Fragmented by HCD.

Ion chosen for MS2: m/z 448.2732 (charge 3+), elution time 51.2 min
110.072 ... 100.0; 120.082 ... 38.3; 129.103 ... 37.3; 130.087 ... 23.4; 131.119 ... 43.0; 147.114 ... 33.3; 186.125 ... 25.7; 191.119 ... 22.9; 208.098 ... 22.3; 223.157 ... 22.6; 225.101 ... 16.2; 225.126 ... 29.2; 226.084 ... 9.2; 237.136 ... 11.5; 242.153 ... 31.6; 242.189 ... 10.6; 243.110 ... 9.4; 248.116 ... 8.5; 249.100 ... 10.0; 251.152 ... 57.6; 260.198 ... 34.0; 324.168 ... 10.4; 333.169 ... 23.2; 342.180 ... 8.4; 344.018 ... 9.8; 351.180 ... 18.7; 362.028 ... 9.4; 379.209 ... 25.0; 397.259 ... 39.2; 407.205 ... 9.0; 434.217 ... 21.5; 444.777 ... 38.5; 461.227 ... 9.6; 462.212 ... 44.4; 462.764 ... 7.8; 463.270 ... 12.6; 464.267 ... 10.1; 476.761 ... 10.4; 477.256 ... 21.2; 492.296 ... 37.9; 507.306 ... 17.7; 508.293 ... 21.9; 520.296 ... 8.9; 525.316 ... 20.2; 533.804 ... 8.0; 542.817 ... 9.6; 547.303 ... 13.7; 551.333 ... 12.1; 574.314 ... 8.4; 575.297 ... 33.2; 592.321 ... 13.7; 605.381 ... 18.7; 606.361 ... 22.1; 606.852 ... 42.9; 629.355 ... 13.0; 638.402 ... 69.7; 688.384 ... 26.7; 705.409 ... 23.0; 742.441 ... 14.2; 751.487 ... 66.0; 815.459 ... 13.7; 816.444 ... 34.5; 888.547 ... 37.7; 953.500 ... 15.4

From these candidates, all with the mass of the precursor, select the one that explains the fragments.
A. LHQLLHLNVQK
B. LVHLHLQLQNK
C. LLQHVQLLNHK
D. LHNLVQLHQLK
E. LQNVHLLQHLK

E, namely LQNVHLLQHLK. Ion matches (b and y): 6 for A, 1 for B, 2 for C, 6 for D and 12 for E.

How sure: secure, 99%
Peaks accounted for:
- 110.072: immonium H
- 129.103: y1-H2O
- 130.087: y1-NH3
- 147.114: y1
- 223.157: int HL-CO
- 225.126: b2-NH3
- 237.136: int VH
- 242.153: b2
- 242.189: y2-H2O
- 243.110: int QN
- 251.152: int HL
- 260.198: y2
- 342.180: int QNV
- 351.180: int NVH
- 379.209: int LQH
- 397.259: y3
- 444.777: y7++
- 464.267: int NVHL
- 492.296: int HLLQ
- 507.306: y4-H2O
- 508.293: y4-NH3
- 525.316: y4
- 542.817: y9-NH3++
- 551.333: y9++
- 574.314: b5-H2O
- 575.297: b5-NH3
- 592.321: b5
- 606.852: y10-NH3++
- 638.402: y5
- 688.384: b6-NH3
- 705.409: b6
- 751.487: y6
- 888.547: y7